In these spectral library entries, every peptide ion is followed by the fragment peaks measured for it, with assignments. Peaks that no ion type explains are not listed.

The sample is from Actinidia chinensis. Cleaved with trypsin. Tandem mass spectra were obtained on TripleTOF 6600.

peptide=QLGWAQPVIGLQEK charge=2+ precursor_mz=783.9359
147.113 4 y1
159.092 7 imm W
200.105 3 int. AQ
214.154 7 a2
242.151 6 b2
299.168 7 b3
386.207 5 y3-H2O
457.254 5 a4
468.217 15 b4-NH3
485.255 6 b4
539.260 15 b5-NH3
556.284 6 b5
574.321 14 y5
666.328 5 b6-H2O
667.315 4 b6-NH3
687.409 9 y6
774.928 38 precursor-H2O²⁺
786.466 4 y7
883.522 100 y8
993.555 3 b9
994.544 13 y9-NH3
1011.574 12 y9
1050.582 2 b10
1082.613 34 y10
1268.694 9 y11
1325.721 37 y12
1402.726 2 b13-H2O
Reliability: firm, 99%

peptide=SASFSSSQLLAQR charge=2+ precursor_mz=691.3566
131.080 13 a2
159.075 18 b2
175.117 10 y1
246.109 18 b3
303.178 26 y2
374.214 87 y3
375.171 13 b4-H2O
487.301 31 y4
567.245 8 b6
568.803 10 y10²⁺
600.387 31 y5
728.448 21 y6
764.313 8 b8-H2O
815.474 55 y7
895.414 10 b9
902.509 100 y8
971.513 10 y9-H2O
972.492 8 y9-NH3
989.541 100 y9
990.485 5 b10-H2O
1008.514 10 b10
1079.541 10 b11
1136.608 34 y10
1207.615 5 b12
1223.635 16 y11
Reliability: firm, 99%